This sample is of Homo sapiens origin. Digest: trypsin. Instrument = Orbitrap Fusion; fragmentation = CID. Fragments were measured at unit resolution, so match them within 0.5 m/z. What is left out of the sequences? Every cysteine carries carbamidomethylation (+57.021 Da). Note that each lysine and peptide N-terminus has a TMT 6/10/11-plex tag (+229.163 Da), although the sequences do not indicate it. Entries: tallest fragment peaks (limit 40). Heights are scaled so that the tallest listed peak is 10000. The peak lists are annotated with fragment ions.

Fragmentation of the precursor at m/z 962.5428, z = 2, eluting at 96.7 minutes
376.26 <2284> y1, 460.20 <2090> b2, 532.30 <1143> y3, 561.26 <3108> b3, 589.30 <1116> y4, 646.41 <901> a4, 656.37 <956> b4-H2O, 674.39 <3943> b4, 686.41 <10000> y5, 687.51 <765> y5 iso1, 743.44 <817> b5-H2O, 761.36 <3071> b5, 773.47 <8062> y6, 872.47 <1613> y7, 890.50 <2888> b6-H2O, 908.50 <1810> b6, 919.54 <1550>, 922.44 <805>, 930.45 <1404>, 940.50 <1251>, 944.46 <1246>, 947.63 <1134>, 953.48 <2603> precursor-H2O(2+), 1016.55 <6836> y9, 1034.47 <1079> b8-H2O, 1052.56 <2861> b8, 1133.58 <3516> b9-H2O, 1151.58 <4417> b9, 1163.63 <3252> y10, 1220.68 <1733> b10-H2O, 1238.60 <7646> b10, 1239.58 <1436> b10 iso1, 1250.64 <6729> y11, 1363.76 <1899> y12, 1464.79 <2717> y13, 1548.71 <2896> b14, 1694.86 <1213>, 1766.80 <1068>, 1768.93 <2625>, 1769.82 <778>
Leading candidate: TETISFGSVSPGGVK (confidence 99%)
Modified residues: only the fixed ones; Calculated mass: 1923.0719 Da; Intensity explained: 88%; Bonds covered: 11 of 14; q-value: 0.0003; Source protein: Band 4.1-like protein 3 (EPB41L3, Q9Y2J2); Position in protein: 953-967; Taxon: Homo sapiens